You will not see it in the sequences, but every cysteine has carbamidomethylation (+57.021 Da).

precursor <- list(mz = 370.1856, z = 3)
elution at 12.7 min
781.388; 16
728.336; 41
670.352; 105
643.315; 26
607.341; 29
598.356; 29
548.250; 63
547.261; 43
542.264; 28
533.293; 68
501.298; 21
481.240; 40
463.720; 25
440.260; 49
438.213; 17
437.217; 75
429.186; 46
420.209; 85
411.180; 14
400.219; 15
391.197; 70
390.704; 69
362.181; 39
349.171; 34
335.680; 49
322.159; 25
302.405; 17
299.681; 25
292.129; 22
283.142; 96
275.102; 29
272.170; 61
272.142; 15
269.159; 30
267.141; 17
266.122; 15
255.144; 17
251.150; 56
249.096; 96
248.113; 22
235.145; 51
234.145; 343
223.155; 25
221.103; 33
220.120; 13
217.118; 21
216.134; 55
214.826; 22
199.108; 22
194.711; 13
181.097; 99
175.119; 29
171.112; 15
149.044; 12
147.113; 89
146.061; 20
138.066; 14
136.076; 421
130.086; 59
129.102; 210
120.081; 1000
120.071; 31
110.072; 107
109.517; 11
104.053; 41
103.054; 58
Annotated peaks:
* 147.113 = y1
* 234.145 = y2
* 349.171 = y3
* 420.209 = y4
* 533.293 = y5
* 670.352 = y6
* 335.680 = y6^2
* 481.240 = y8^2
* 129.102 = y1-18
* 130.086 = y1-17
* 216.134 = y2-18
* 217.118 = y2-17
* 781.388 = y7-17
* 390.704 = y7-18^2
* 391.197 = y7-17^2
* 283.142 = a2
* 223.155 = int(HL-28)
* 251.150 = int(HL)
* 266.122 = int(QH)
* 292.129 = int(YQ)
* 429.186 = int(YQH)
* 437.217 = int(HLAD)
* 110.072 = imm. H
* 120.081 = imm. F
* 136.076 = imm. Y
Best match: FYQHLADSK, probability 0.99
Theoretical neutral mass: 1107.5349 Da
Share of listed intensity explained: 71%
Backbone bonds with an ion: 7 of 8
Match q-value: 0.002
Precursor neutral mass: 1107.535 Da
Residues the ladder does not order: Y2-Q3

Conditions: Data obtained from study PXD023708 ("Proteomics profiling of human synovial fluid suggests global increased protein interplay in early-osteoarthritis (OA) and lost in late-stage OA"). The sample was taken from Homo sapiens. Cleaved with trypsin. The instrument was Q Exactive HF-X, and the fragmentation method was HCD.